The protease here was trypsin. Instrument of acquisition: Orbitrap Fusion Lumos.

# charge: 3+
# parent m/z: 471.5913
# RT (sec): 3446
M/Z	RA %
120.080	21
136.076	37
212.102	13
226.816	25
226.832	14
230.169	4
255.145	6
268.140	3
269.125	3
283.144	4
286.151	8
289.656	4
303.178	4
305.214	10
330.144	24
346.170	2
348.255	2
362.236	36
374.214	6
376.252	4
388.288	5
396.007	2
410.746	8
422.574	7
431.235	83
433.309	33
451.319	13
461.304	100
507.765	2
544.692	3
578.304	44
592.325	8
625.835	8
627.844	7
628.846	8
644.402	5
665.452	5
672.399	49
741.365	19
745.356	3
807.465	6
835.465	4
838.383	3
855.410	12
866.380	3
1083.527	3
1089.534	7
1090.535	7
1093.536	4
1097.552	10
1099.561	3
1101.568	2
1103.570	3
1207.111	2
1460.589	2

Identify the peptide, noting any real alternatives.
1. (tmtpro)-GVPNYFGAQR, 99%

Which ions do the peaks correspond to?
303.178 (y2+), 374.214 (y3+), 431.235 (y4+), 578.304 (y5+), 289.656 (y5++), 741.365 (y6+), 855.410 (y7+), 362.236 (b1+), 461.304 (b2+), 672.399 (b4+), 835.465 (b5+), 286.151 (y2-NH3+), 838.383 (y7-NH3+), 433.309 (a2+), 644.402 (a4+), 807.465 (a5+), 212.102 (int PN), 120.080 (F immonium), 136.076 (Y immonium), 305.214 (cleaved tag)

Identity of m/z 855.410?
m/z 855.410: y7+, the last 7 residues (NYFGAQR), charge 1+.